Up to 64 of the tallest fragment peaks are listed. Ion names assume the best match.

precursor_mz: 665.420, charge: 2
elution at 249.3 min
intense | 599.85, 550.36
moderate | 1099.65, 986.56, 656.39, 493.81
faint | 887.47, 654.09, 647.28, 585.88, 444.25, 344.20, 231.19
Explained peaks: y2 +VL 231.19, y3 +I 344.20, b6 887.47, b7 +V 986.56, b8 +I 1099.65, precursor-H2O++ 656.39
Suggested sequence: [+229.1629]-LLGNM[+15.9949]IVIVL - very likely, 85%
Mods: a TMT 6/10/11-plex tag on the N-terminus and oxidation on M5; Calculated monoisotopic mass: 1328.8304 Da; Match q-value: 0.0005; Order not shown by the fragments: L1-I6, V9-L10

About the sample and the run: The sample analysed here came from Rattus norvegicus. Sample conditions: strain: Han Wistar (RjHan:WI); time: 12 weeks on diet; diet: CDAA and CSAA animals mixed in one TMT plex. Protease: trypsin. The spectra come from Orbitrap Fusion Lumos, and fragmentation was by CID. Expect fragment mass errors of up to 0.5 m/z.